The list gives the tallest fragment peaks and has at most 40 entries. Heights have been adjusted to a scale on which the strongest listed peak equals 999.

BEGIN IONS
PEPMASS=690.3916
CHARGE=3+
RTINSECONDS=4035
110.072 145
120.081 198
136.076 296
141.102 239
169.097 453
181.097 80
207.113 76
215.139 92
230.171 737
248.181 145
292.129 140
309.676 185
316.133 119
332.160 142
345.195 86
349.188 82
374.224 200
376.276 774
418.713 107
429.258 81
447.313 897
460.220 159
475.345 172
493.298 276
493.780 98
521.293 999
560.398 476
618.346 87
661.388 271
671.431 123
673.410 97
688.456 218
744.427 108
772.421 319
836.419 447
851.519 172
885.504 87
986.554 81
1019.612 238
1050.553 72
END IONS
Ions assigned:
  376.276 y1 +K(tmt)
  447.313 y2 +A
  560.398 y3 +I
  688.456 y4 +Q
  851.519 y5 +Y
  1019.612 y7 +PA
  374.224 b2 +(tmt)-GS
  521.293 b3 +F
  618.346 b4 +P
  836.419 b6 +AM(ox)
  1050.553 b8 +IT
  671.431 y4-NH3
  772.421 b6-CH4SO
  885.504 b7-CH4SO
  986.554 b8-CH4SO
  493.298 a3
  141.102 int. PA-CO
  169.097 int. PA
  215.139 int. IT
  292.129 int. YQ
  316.133 int. PAM(ox)
  332.160 int. SFP
  460.220 int. PAYQ
  120.081 immonium F
  136.076 immonium Y
  230.171 tag ion
Possible identities:
  (tmt)-GSFPAM(ox)ITPAYQIAK(tmt) (prob. 99%)
Modifications: a TMT 6/10/11-plex tag on the N-terminus, oxidation on M6 and a TMT 6/10/11-plex tag on K15; Molecular formula: C90[13C]8H155N19[15N]2O25S; Theoretical neutral mass: 2068.1433 Da; Mass error: +4.7 ppm; Share of listed intensity explained: 82%; Backbone bonds with an ion: 10 of 14; Protein's organism: Mus musculus; Measured neutral mass: 2068.153 Da; Stretches of unproven order: G1-S2, A5-M6, I7-T8, P9-A10

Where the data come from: Species: Mus musculus. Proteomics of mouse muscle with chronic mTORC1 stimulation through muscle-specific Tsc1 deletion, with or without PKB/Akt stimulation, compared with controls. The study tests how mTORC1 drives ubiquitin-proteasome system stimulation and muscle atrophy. Sample details: material: skeletal muscle. Cleavage enzyme: trypsin. The instrument was Q Exactive HF.